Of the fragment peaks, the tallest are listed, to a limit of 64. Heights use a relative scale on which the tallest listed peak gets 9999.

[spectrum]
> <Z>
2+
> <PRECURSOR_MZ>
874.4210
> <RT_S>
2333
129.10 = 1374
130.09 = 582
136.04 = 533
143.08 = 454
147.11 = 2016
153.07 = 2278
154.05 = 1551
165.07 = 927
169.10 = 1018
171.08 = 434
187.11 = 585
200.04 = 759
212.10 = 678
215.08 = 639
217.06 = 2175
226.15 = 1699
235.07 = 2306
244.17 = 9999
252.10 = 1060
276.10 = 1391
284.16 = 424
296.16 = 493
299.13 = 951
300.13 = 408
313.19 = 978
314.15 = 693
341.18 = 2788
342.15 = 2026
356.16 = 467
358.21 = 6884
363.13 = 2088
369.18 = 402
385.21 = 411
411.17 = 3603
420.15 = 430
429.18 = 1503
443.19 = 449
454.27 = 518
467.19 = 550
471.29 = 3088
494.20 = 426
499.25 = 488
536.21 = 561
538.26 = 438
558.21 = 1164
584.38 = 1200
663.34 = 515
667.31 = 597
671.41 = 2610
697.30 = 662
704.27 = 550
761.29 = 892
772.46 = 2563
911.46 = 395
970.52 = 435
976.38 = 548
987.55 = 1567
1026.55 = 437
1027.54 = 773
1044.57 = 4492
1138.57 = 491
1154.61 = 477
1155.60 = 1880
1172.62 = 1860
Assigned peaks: y(1)-H2O (129.10), y(1)-NH3 (130.09), y(1) (147.11), internal VS-H2O (169.10), internal VS (187.11), internal NP (212.10), a(2) (215.08), internal SM(+15.99)-H2O (217.06), y(2)-H2O (226.15), internal SM(+15.99) (235.07), y(2) (244.17), internal M(+15.99)Q (276.10), internal QGN (300.13), a(3) (314.15), y(3)-NH3 (341.18), b(3) (342.15), y(3) (358.21), internal SM(+15.99)Q (363.13), b(4)-H2O (411.17), internal SM(+15.99)QG (420.15), b(4) (429.18), y(4)-NH3 (454.27), y(4) (471.29), b(5)-H2O (558.21), y(5) (584.38), y(6) (671.41), b(7)-CH4SO (697.30), b(6) (704.27), b(7) (761.29), y(7) (772.46), y(9)-NH3 (970.52), b(9) (976.38), y(9) (987.55), y(10)-H2O (1026.55), y(10)-NH3 (1027.54), y(10) (1044.57), y(11)-H2O (1154.61), y(11)-NH3 (1155.60), y(11) (1172.62)
Call: C(+39.99)VVSM(+15.99)QGNTTSIINPK
Posterior probability: 70%
Next best: something unlisted (30%)
Measured neutral mass: 1746.827 Da

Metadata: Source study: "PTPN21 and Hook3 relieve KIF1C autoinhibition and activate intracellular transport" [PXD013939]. Origin (species): Homo sapiens. Experimental condition: material: purified recombinant KIF1C-GFP with PTPN21 FERM domain; treatment: PTPN21 FERM domain; salt: 150 mM NaCl. The protease used was trypsin. What were the spectra measured on? Orbitrap Fusion.